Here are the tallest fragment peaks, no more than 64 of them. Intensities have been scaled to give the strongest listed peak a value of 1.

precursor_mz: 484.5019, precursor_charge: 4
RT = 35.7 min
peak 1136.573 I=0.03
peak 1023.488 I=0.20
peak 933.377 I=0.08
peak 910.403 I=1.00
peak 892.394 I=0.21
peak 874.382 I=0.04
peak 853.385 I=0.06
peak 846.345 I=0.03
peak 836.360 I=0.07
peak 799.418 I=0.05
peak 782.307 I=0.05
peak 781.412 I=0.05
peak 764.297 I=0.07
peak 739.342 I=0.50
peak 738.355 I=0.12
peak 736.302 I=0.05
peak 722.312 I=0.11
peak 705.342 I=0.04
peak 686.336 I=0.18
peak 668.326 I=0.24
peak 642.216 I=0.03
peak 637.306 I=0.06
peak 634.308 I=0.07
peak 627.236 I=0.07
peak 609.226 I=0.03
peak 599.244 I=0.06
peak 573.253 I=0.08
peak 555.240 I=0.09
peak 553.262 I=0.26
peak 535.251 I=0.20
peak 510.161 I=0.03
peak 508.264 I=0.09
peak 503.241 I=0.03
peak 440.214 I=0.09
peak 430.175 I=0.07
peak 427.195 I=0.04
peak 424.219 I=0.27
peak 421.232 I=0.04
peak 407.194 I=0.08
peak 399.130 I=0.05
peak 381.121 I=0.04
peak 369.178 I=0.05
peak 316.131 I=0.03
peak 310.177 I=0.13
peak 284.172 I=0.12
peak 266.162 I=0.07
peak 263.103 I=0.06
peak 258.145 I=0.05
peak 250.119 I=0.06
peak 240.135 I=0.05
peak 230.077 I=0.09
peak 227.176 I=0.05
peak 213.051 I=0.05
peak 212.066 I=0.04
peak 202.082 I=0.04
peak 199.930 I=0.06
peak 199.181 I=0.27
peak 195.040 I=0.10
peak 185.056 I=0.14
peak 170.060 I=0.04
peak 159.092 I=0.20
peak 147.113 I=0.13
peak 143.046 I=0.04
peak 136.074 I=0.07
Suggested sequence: EKEADLILIGDTESHHK
Confidence: 99%
Other candidates: none found
PTMs: none; Formula: C83H135N23O30; Mass error: +2.1 ppm; Share of listed intensity explained: 51%; Bonds covered: 13 of 16; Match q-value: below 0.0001; Stretches of unproven order: E1-K2, E3-D5
Marked peaks: 147.113 [y1], 199.181 [internal-LI-CO], 227.176 [internal-LI], 240.135 [b2-H2O], 258.145 [b2], 266.162 [y2-H2O], 284.172 [y2], 369.178 [b3-H2O], 421.232 [y3], 427.195 [y7++], 440.214 [b4-H2O], 503.241 [y9-H2O++], 508.264 [y4], 555.240 [b5-H2O], 573.253 [b5], 637.306 [y5], 668.326 [b6-H2O], 686.336 [b6], 738.355 [y6], 781.412 [b7-H2O], 799.418 [b7], 836.360 [y7-NH3], 853.385 [y7], 892.394 [y8-H2O], 910.403 [y8], 1023.488 [y9], 1136.573 [y10]

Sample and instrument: The sample: organism: Treponema phagedenis; material: cell pellet. The proteins underwent trypsin digestion. Source instrument: Q Exactive.